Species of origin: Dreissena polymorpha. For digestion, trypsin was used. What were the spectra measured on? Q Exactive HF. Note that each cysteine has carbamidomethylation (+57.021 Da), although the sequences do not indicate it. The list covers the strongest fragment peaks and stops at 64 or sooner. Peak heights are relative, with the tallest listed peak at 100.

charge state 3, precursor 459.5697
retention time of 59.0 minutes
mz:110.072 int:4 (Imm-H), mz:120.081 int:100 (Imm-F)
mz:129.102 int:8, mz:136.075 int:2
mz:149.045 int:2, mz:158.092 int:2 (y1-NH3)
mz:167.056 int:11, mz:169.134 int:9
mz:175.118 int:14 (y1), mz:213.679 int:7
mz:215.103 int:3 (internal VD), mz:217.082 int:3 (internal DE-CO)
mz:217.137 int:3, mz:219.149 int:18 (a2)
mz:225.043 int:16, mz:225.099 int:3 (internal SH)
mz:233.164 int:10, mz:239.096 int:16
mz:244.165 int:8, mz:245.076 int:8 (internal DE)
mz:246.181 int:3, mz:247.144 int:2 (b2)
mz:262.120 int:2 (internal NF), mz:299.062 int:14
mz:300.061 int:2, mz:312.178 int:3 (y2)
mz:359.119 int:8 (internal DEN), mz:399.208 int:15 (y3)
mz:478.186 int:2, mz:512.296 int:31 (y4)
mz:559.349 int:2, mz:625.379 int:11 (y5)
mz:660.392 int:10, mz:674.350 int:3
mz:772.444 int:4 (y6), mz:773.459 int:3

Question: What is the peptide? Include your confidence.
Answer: FVDENFILSHR
Probability correct: 99%
Other contenders: none close